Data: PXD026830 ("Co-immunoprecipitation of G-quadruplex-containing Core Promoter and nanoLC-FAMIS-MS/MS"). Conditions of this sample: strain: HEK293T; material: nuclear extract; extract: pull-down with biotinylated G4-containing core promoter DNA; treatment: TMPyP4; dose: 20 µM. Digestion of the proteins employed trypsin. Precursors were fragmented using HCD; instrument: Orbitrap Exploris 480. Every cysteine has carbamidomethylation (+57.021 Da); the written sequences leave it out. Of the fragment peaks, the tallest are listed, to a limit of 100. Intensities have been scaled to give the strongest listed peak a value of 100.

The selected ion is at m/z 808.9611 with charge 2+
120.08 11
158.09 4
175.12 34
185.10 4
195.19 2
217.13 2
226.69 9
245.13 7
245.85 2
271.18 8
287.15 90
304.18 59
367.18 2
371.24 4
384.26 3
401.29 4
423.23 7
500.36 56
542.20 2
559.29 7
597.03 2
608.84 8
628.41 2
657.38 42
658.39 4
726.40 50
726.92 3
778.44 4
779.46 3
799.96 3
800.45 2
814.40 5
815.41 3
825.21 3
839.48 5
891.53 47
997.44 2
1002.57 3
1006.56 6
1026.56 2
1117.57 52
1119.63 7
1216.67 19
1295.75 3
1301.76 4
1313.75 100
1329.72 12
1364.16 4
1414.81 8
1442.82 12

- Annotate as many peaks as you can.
  y11 (1313.75); b2-NH3 (287.15); b2 (304.18); y4 (500.36); b9 (1117.57); b6 (726.40); y7 (891.53); y11(2+) (657.38); y1 (175.12); b11 (1329.72); b12 (1442.82); Imm-F (120.08); y2-NH3 (271.18); a12 (1414.81); internal PPLD (423.23); y9 (1119.63); b9(2+) (559.29); y8 (1006.56); b7 (839.48); y1-NH3 (158.09); y6 (778.44); y3 (401.29); parent-H2O(2+) (799.96); y12-NH3(2+) (726.92); y3-NH3 (384.26); y11-H2O (1295.75); parent-NH3(2+) (800.45)

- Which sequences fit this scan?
  1. FRPPLDIYDVLIR, probability 99%